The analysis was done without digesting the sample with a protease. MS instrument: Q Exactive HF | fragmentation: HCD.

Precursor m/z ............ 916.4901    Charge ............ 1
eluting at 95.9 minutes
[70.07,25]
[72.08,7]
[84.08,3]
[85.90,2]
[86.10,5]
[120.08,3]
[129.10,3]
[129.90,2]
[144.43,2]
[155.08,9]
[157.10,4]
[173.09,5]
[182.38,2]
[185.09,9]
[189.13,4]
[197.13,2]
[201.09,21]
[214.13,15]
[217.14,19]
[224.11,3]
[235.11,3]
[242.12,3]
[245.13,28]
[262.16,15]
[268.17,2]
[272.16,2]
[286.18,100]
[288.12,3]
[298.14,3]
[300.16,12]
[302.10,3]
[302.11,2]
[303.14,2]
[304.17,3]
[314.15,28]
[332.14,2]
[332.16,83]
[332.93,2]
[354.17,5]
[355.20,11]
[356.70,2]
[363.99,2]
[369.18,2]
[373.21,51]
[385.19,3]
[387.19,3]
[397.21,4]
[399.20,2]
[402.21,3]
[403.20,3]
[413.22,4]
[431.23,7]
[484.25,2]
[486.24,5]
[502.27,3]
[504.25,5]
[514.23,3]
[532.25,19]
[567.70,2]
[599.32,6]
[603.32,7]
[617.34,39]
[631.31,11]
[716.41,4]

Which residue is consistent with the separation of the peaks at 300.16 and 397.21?
The difference is 97.05, which corresponds to proline (P), residue mass 97.05.

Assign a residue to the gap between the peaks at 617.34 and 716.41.
The gap equals 99.07 and corresponds to valine (V), which has a residue mass of 99.07.

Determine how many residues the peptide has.
It has 9 residues.

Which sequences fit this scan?
AEVPFSPGL, high

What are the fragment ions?
immonium P 70.07; immonium V 72.08; immonium L/I 86.10; immonium F 120.08; internal-PG 155.08; internal-SP-CO 157.10; a2 173.09; internal-SP 185.09; y2 189.13; internal-VP 197.13; b2 201.09; internal-PF-CO 217.14; internal-SPG-H2O 224.11; internal-FS 235.11; internal-SPG 242.12; internal-PF 245.13; y3-H2O 268.17; a3 272.16; y3 286.18; b3 300.16; internal-PFS-H2O 314.15; internal-PFS 332.16; y4-H2O 355.20; y4 373.21; b4 397.21; internal-VPFS 431.23; internal-PFSPG 486.24; y5-H2O 502.27; y6-H2O 599.32; a6 603.32; y6 617.34; b6 631.31; y7 716.41

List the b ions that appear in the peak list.
b2, b3, b4 and b6.